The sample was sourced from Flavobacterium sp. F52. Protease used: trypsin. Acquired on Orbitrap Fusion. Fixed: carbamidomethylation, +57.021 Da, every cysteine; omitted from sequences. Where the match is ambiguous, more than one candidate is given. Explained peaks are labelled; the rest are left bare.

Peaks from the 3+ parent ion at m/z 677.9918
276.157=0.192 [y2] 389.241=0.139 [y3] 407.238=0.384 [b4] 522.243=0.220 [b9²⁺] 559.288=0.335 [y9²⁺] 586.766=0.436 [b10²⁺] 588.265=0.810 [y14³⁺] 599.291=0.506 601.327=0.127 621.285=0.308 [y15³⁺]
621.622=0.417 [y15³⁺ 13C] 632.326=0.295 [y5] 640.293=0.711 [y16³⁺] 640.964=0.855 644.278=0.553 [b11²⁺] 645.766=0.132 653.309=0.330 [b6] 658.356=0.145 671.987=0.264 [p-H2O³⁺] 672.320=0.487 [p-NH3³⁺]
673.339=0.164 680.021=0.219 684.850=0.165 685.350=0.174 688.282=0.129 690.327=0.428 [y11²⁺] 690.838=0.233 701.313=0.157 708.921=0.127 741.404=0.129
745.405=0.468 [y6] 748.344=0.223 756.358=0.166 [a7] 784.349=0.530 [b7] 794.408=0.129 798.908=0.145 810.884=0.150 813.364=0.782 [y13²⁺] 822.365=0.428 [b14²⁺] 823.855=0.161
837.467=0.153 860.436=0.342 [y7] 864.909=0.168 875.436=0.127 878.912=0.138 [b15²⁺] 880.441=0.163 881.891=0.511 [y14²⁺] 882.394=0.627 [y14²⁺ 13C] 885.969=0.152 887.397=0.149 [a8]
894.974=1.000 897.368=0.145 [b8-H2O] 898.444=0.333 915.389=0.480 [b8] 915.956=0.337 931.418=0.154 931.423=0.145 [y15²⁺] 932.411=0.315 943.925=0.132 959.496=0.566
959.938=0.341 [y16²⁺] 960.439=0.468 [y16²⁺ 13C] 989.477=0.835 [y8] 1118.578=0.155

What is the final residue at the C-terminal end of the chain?
The residue is lysine (K).

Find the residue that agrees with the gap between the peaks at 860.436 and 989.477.
The gap is 129.041, which matches glutamate (E), residue mass 129.043.

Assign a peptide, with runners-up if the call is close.
LGVHMDMMKEDLNEIEK
Estimated probability: 99%